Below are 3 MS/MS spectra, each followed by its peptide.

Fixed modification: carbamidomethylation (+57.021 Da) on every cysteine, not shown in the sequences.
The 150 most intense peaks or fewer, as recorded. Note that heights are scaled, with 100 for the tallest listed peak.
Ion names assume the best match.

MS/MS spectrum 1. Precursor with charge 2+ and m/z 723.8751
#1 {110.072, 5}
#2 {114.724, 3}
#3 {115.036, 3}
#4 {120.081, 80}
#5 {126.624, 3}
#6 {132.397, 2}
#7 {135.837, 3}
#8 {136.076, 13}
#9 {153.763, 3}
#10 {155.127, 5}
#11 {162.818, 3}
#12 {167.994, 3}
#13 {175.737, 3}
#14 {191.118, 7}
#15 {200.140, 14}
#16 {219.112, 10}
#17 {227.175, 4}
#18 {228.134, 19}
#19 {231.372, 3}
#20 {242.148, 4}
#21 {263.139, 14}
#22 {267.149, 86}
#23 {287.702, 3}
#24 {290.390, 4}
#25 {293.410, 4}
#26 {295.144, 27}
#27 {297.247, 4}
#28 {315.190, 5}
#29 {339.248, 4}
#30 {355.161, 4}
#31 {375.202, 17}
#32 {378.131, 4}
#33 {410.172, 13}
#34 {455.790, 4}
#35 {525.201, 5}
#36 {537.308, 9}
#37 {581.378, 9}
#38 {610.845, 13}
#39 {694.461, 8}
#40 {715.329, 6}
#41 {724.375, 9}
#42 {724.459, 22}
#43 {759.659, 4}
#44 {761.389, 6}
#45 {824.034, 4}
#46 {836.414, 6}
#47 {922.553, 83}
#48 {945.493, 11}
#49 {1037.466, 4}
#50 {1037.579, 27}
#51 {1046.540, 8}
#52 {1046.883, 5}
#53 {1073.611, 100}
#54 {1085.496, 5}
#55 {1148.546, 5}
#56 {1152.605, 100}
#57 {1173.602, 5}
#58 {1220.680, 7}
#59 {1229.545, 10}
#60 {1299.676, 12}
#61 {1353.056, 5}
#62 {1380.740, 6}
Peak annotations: 155.13 (y1+ +K(+8)), 339.25 (y3+ +LA), 581.38 (y5+ +LE), 694.46 (y6+ +L), 922.55 (y8+ +PM), 1037.58 (y9+ +D), 1152.61 (y10+ +D), 1299.68 (y11+ +F), 295.14 (b2+ +FF), 410.17 (b3+ +D), 525.20 (b4+ +D), 267.15 (a2+), 227.18 (int. LL), 378.13 (int. FDD), 120.08 (imm. F)
Top hit: FFDDPMLLELAK(+8)
Probability correct: 99%
Mods: a heavy SILAC label on K12; Matched intensity: 53%; Bond coverage: 8 of 11; From protein: 116 kDa U5 small nuclear ribonucleoprotein component (EFTUD2, Q15029)

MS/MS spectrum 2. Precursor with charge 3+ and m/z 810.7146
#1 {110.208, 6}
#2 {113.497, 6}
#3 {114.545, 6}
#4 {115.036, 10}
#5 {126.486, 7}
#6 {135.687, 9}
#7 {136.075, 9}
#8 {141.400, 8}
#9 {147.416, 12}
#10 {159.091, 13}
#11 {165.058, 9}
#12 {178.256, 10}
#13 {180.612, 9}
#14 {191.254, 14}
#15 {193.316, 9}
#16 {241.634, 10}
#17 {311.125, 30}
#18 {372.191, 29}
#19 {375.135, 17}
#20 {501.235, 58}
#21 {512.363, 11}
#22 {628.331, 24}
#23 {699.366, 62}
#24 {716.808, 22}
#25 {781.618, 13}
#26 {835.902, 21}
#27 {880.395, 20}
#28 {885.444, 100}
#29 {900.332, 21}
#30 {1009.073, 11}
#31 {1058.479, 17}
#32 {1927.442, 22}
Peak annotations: 628.33 (y5+), 699.37 (y6+ +A), 885.44 (y7+ +W), 1058.48 (b9+), 716.81 (b12++ +MNE), 375.14 (int. MNE), 159.09 (imm. W)
Top hit: ELHSEFSEVMNEIWASDQIR(+10)
Probability correct: 90%
Mods: a heavy SILAC label on R20; Matched intensity: 41%; Bond coverage: 5 of 19; From protein: Trifunctional enzyme subunit alpha, mitochondrial (HADHA, P40939)

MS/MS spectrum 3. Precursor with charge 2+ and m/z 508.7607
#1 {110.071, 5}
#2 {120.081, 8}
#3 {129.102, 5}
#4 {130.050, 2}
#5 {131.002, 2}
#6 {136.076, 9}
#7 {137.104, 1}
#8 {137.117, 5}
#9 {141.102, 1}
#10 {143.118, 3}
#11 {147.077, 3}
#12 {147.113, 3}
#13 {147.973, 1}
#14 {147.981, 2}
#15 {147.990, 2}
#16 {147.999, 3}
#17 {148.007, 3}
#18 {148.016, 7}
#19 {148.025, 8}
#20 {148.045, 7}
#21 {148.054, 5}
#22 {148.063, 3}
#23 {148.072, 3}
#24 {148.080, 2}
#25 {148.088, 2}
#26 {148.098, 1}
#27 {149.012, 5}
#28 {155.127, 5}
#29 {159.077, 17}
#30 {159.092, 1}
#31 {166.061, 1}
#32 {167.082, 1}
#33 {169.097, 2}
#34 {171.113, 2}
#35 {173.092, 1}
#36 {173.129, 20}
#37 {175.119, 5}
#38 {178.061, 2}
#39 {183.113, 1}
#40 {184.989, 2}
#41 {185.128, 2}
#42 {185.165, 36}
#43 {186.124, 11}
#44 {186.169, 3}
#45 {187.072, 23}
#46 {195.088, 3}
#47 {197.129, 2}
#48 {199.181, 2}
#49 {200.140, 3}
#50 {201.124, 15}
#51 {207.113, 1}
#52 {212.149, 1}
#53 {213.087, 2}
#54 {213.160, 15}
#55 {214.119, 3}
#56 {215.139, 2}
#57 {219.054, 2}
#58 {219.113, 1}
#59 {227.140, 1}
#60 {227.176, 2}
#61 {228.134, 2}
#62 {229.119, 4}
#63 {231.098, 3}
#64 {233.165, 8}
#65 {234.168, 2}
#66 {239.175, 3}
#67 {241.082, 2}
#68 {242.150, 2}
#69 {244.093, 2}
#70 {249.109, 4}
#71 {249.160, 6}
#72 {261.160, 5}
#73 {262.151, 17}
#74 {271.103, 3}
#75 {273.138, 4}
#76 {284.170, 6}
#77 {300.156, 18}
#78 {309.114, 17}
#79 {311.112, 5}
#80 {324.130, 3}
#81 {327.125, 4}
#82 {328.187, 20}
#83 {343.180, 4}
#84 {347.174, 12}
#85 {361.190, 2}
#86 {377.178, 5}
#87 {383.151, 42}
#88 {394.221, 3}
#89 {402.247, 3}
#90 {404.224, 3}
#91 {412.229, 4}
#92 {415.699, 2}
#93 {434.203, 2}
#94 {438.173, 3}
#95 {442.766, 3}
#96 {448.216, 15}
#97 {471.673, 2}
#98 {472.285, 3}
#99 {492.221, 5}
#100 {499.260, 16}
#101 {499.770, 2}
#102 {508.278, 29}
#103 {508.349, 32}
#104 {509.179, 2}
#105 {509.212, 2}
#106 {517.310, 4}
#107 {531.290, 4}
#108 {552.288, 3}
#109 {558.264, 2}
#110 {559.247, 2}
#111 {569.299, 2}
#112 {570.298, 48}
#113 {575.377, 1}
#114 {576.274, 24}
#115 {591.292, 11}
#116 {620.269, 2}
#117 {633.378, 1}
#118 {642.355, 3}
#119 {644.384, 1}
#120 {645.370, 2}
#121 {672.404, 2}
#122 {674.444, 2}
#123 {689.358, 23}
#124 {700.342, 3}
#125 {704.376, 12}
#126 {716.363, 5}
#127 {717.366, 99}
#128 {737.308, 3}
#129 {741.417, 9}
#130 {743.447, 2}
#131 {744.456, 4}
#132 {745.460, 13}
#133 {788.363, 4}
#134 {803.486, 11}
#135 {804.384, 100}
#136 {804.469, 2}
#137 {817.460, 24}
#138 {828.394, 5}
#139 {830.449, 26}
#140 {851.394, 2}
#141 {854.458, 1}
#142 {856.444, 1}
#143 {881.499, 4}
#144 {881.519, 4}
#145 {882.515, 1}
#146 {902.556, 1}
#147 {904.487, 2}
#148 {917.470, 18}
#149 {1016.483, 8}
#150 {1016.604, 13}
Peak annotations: 155.13 (y1+ +K(+8)), 284.17 (y2+ +E), 412.23 (y3+ +Q), 499.26 (y4+ +S), 570.30 (y5+ +A), 717.37 (y6+ +F), 830.45 (y7+ +L), 187.07 (b2+ +DA), 300.16 (b3+ +L), 137.12 (y1-H2O+), 394.22 (y3-H2O+), 552.29 (y5-H2O+), 700.34 (y6-NH3+), 159.08 (a2+), 434.20 (int. FASQ), 120.08 (imm. F)
Top hit: DALFASQEK(+8)
Probability correct: 99%
Mods: a heavy SILAC label on K9; Matched intensity: 25%; Bond coverage: 7 of 8; From protein: Peroxisomal biogenesis factor 19 (PEX19, P40855)

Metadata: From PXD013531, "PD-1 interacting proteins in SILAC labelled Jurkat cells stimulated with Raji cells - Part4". Sampled organism(s): Homo sapiens. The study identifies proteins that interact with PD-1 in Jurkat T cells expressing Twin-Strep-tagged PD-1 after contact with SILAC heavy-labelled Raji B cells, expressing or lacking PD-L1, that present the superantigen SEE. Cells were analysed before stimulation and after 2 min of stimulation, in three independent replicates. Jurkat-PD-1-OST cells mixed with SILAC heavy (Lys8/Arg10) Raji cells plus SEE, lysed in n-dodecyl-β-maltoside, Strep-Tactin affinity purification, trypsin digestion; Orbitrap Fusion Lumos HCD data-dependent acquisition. The peptides come from proteins digested with trypsin. These spectra were measured on Orbitrap Fusion Lumos. Fragment peaks have been charge-reduced to 1+ wherever their charge could be determined.